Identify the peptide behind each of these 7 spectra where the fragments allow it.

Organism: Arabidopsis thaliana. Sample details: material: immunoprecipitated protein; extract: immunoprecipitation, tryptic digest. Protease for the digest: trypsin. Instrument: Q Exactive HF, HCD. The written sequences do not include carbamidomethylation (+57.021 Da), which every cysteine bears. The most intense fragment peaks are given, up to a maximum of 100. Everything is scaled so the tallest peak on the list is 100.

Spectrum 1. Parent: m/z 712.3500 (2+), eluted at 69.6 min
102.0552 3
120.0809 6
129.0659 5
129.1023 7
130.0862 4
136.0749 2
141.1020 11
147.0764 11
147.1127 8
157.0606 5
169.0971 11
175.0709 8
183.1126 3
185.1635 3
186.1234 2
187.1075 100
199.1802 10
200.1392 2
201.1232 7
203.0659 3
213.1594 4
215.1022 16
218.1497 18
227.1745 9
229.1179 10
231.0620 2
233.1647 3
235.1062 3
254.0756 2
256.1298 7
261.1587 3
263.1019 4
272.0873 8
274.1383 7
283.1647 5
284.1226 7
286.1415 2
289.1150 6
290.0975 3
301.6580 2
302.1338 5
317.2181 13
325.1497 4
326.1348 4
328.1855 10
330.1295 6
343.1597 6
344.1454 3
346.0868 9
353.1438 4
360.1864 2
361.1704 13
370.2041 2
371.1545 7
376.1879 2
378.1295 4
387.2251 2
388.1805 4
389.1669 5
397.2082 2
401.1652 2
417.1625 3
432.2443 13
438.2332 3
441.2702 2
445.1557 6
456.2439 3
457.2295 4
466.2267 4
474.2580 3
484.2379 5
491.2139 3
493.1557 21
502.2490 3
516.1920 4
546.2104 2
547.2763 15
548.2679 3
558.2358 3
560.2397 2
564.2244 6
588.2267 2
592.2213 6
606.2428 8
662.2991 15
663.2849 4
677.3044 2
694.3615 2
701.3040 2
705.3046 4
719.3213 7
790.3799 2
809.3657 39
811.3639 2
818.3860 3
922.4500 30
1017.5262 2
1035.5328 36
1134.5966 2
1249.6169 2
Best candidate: SSN[Deamidated]VLLFDDDVAK
ID confidence: 0.99
Close rivals: none
Modified residues: deamidation on N3; Theoretical neutral mass: 1422.6878 Da; Bond coverage: 11 of 12; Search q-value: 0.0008; Order taken from the database: none
Ion assignments: 147.1127 (y1), 218.1497 (y2), 317.2181 (y3), 432.2443 (y4), 547.2763 (y5), 662.2991 (y6), 809.3657 (y7), 922.4500 (y8), 1035.5328 (y9), 1134.5966 (y10), 1249.6169 (y11), 175.0709 (b2), 290.0975 (b3), 389.1669 (b4), 502.2490 (b5), 129.1023 (y1-H2O), 130.0862 (y1-NH3), 200.1392 (y2-H2O), 201.1232 (y2-NH3), 1017.5262 (y9-H2O), 157.0606 (b2-H2O), 272.0873 (b3-H2O), 371.1545 (b4-H2O), 484.2379 (b5-H2O), 147.0764 (a2), 361.1704 (a4), 474.2580 (a5), 284.1226 (internal SN[Deamidated]V-H2O), 286.1415 (internal DVA), 302.1338 (internal SN[Deamidated]V), 328.1855 (internal N[Deamidated]VL), 330.1295 (internal DDV), 346.0868 (internal DDD), 376.1879 (internal LFD), 378.1295 (internal FDD), 401.1652 (internal DDVA), 441.2702 (internal N[Deamidated]VLL), 445.1557 (internal DDDV), 491.2139 (internal LFDD), 493.1557 (internal FDDD), 120.0809 (imm(F))

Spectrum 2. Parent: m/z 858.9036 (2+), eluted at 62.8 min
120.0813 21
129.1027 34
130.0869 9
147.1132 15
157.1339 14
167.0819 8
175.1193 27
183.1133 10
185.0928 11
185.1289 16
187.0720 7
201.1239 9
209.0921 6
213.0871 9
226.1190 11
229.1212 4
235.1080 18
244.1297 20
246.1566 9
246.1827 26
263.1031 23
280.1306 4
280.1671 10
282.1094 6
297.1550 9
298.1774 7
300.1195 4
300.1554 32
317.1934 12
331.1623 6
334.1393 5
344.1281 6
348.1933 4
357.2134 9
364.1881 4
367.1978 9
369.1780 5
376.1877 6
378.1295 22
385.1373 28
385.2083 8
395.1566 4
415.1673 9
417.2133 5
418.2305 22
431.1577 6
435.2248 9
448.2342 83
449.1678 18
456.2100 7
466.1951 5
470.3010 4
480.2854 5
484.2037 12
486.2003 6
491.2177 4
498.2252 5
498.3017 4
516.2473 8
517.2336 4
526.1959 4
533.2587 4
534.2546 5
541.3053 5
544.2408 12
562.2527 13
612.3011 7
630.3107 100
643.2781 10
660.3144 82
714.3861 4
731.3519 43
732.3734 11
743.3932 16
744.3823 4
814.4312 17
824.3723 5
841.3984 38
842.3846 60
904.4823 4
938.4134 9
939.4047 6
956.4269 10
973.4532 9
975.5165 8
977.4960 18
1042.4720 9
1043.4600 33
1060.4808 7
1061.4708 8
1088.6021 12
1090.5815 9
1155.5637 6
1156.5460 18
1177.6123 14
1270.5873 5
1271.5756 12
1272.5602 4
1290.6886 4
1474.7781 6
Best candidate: no reliable match

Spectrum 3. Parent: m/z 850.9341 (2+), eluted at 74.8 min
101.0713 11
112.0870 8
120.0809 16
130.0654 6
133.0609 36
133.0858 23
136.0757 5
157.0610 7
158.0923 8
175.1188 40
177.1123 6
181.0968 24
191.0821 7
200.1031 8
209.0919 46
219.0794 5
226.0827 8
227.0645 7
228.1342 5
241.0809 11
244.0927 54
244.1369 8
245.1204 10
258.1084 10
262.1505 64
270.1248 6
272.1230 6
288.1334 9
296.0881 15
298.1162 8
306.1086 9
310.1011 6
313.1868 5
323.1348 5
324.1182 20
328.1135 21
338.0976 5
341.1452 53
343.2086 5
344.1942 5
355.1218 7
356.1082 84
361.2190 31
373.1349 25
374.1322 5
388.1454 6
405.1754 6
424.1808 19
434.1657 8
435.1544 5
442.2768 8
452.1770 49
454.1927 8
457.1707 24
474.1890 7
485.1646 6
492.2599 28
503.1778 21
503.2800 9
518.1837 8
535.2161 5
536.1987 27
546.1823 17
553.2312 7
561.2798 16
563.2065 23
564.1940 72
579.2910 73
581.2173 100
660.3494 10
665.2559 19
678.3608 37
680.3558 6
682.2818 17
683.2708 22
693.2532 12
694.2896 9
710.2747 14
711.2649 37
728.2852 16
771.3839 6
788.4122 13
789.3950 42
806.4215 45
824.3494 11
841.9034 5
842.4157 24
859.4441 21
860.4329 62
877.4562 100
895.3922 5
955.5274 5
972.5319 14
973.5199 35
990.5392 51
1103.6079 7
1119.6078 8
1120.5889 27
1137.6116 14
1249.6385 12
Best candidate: QPDQELLAQVSMVSR
ID confidence: 0.75
Close rivals: none
Ion assignments: 175.1188 (y1), 262.1505 (y2), 361.2190 (y3), 492.2599 (y4), 579.2910 (y5), 678.3608 (y6), 806.4215 (y7), 877.4562 (y8), 990.5392 (y9), 341.1452 (b3), 158.0923 (y1-NH3), 244.1369 (y2-H2O), 343.2086 (y3-H2O), 344.1942 (y3-NH3), 561.2798 (y5-H2O), 660.3494 (y6-H2O), 788.4122 (y7-H2O), 789.3950 (y7-NH3), 859.4441 (y8-H2O), 860.4329 (y8-NH3), 972.5319 (y9-H2O), 973.5199 (y9-NH3), 209.0919 (b2-NH3), 323.1348 (b3-H2O), 324.1182 (b3-NH3), 452.1770 (b4-NH3), 581.2173 (b5-NH3), 101.0713 (a1), 842.4157 (precursor-NH3^2), 200.1031 (internal AQ), 219.0794 (internal SM), 228.1342 (internal QV), 244.0927 (internal DQ), 258.1084 (internal QE), 313.1868 (internal LAQ), 355.1218 (internal DQE-H2O), 373.1349 (internal DQE), 112.0870 (imm(R-NH3))

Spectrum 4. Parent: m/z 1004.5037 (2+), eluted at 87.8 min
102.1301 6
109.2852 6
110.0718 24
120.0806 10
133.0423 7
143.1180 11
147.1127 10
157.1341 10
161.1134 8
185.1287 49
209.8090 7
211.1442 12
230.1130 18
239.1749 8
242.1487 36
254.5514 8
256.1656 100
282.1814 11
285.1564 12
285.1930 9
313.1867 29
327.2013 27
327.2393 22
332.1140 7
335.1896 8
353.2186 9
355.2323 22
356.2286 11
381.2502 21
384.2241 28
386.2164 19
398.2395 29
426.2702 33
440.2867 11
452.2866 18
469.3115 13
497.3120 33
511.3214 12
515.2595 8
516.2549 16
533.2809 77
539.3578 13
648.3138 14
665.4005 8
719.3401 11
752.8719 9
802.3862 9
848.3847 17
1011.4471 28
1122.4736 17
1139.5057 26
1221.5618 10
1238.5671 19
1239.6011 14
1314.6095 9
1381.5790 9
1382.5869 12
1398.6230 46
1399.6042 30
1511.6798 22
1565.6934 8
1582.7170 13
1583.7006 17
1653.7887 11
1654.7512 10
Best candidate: LAAVAALCVQYEADFRPN
ID confidence: 0.99
Close rivals: none
Modified residues: only the fixed ones; Theoretical neutral mass: 2006.9884 Da; Bond coverage: 15 of 17; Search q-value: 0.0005; Order taken from the database: L1-A2, P17-N18
Ion assignments: 230.1130 (y2), 386.2164 (y3), 533.2809 (y4), 648.3138 (y5), 719.3401 (y6), 848.3847 (y7), 1011.4471 (y8), 1139.5057 (y9), 1238.5671 (y10), 1398.6230 (y11), 1511.6798 (y12), 1582.7170 (y13), 1653.7887 (y14), 185.1287 (b2), 256.1656 (b3), 355.2323 (b4), 426.2702 (b5), 497.3120 (b6), 516.2549 (y4-NH3), 1122.4736 (y9-NH3), 1221.5618 (y10-NH3), 1381.5790 (y11-NH3), 1565.6934 (y13-NH3), 157.1341 (a2), 327.2393 (a4), 469.3115 (a6), 242.1487 (internal AAV), 313.1867 (internal AAVA), 120.0806 (imm(F)), 133.0423 (imm(C(cam))), 1382.5869 (y11-NH3 iso1)

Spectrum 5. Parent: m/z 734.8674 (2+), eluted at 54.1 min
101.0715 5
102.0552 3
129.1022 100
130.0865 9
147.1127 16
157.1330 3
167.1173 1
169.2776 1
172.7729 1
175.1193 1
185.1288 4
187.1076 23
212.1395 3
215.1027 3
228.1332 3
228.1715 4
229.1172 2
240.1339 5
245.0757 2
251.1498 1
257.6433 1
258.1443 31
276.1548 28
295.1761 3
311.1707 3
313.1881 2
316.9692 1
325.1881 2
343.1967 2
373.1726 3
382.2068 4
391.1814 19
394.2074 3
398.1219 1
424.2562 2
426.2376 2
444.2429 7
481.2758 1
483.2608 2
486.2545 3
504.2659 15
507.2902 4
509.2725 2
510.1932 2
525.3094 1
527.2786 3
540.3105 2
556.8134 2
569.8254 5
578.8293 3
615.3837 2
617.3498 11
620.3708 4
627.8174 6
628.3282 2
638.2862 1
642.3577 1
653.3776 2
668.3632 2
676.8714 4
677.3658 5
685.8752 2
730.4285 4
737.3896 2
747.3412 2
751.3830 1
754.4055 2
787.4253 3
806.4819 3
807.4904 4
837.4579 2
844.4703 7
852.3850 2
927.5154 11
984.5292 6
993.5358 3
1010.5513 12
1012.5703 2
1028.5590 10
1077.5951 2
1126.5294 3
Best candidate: DVKTT[Phospho]NILLDEK
ID confidence: 0.98
Close rivals: none
Modified residues: phosphorylation on T5; Theoretical neutral mass: 1467.7222 Da; Bond coverage: 10 of 11; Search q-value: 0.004; Order taken from the database: D1-V2
Ion assignments: 147.1127 (y1), 276.1548 (y2), 391.1814 (y3), 504.2659 (y4), 617.3498 (y5), 730.4285 (y6), 844.4703 (y7), 1126.5294 (y9), 627.8174 (y10^2), 215.1027 (b2), 343.1967 (b3), 444.2429 (b4), 852.3850 (b7), 129.1022 (y1-H2O), 130.0865 (y1-NH3), 258.1443 (y2-H2O), 373.1726 (y3-H2O), 486.2545 (y4-H2O), 927.5154 (y8-H3PO4), 1028.5590 (y9-H3PO4), 578.8293 (y10-H3PO4^2), 325.1881 (b3-H2O), 426.2376 (b4-H2O), 527.2786 (b5-H3PO4), 754.4055 (b7-H3PO4), 187.1076 (a2), 685.8752 (precursor-H3PO4^2), 228.1332 (internal NI), 228.1715 (internal VK), 229.1172 (internal LD), 245.0757 (internal DE), 510.1932 (internal TT[Phospho]NI), 102.0552 (imm(E))

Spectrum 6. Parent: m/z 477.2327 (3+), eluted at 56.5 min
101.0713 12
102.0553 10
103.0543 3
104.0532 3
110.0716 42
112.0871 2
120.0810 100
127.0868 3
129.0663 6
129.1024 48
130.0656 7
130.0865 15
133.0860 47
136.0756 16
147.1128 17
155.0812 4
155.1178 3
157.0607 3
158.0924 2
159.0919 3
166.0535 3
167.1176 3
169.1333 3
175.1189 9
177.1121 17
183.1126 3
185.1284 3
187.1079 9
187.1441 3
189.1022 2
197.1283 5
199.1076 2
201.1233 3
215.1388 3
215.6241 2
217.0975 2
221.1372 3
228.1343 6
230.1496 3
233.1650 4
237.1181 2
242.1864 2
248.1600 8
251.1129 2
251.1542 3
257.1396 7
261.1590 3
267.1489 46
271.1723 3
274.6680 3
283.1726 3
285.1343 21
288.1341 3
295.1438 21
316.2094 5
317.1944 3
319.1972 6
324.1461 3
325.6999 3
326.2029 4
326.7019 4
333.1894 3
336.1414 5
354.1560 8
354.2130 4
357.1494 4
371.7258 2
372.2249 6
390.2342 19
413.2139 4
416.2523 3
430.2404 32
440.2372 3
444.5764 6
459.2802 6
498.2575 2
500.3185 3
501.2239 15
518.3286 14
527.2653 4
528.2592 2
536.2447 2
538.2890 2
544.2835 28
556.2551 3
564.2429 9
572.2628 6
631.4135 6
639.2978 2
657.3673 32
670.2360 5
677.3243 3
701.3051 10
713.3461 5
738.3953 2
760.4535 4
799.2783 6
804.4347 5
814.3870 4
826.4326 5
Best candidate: HFS[Phospho]FAEIKAATK
ID confidence: 0.98
Close rivals: none
Modified residues: phosphorylation on S3; Theoretical neutral mass: 1428.6803 Da; Bond coverage: 9 of 11; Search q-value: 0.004; Order taken from the database: H1-F2, S3-F4
Ion assignments: 147.1128 (y1), 248.1600 (y2), 319.1972 (y3), 390.2342 (y4), 518.3286 (y5), 631.4135 (y6), 316.2094 (y6^2), 760.4535 (y7), 416.2523 (y8^2), 285.1343 (b2), 670.2360 (b5), 799.2783 (b6), 556.2551 (b9^2), 129.1024 (y1-H2O), 130.0865 (y1-NH3), 230.1496 (y2-H2O), 372.2249 (y4-H2O), 187.1079 (y4-NH3^2), 500.3185 (y5-H2O), 251.1542 (y5-NH3^2), 371.7258 (y7-H2O^2), 354.1560 (b3-H3PO4), 501.2239 (b4-H3PO4), 251.1129 (b4-H3PO4^2), 572.2628 (b5-H3PO4), 701.3051 (b6-H3PO4), 814.3870 (b7-H3PO4), 257.1396 (a2), 444.5764 (precursor-H3PO4^3), 242.1864 (internal IK), 102.0553 (imm(E)), 110.0716 (imm(H)), 120.0810 (imm(F))

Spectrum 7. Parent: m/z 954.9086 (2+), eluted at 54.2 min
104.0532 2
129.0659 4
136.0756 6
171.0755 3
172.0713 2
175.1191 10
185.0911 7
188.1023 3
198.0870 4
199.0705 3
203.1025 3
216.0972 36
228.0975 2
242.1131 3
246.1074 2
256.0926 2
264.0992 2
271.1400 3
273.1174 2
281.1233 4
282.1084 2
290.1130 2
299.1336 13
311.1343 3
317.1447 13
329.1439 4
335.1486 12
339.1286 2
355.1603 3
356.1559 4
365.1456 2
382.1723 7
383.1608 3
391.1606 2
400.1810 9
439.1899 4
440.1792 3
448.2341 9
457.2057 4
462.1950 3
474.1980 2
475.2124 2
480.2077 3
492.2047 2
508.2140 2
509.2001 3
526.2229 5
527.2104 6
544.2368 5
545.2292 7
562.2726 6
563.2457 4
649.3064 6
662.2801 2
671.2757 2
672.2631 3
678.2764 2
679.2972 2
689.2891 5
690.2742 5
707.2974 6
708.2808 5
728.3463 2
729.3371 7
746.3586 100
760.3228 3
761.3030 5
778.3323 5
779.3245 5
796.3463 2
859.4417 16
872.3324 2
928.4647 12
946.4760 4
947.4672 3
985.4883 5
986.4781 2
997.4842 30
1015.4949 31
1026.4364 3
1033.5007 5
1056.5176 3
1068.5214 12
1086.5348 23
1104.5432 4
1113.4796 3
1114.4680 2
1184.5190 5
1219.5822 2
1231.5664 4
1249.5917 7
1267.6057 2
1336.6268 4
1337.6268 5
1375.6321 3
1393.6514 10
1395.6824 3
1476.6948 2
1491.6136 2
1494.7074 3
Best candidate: TNTTGSYASS[Phospho]LPSNLCR
ID confidence: 0.85
Close rivals: TNTTGSYAS[Phospho]SLPSNLCR - 0.15
Modified residues: phosphorylation on S10; Theoretical neutral mass: 1907.8085 Da; Bond coverage: 14 of 16; Order taken from the database: T1-N2, S6-Y7
Ion assignments under the best match: 175.1191 (y1), 335.1486 (y2), 448.2341 (y3), 562.2726 (y4), 649.3064 (y5), 746.3586 (y6), 859.4417 (y7), 1026.4364 (y8), 1113.4796 (y9), 1184.5190 (y10), 1491.6136 (y13), 216.0972 (b2), 317.1447 (b3), 475.2124 (b5), 796.3463 (b8), 728.3463 (y6-H2O), 729.3371 (y6-NH3), 928.4647 (y8-H3PO4), 1015.4949 (y9-H3PO4), 1086.5348 (y10-H3PO4), 1336.6268 (y12-H3PO4), 1393.6514 (y13-H3PO4), 1494.7074 (y14-H3PO4), 198.0870 (b2-H2O), 199.0705 (b2-NH3), 299.1336 (b3-H2O), 400.1810 (b4-H2O), 457.2057 (b5-H2O), 544.2368 (b6-H2O), 707.2974 (b7-H2O), 708.2808 (b7-NH3), 778.3323 (b8-H2O), 779.3245 (b8-NH3), 1476.6948 (b15-H3PO4), 188.1023 (a2), 185.0911 (internal PS), 203.1025 (internal TT), 228.0975 (internal TGS-H2O), 246.1074 (internal TGS), 136.0756 (imm(Y)), 1337.6268 (y12-H3PO4 iso1)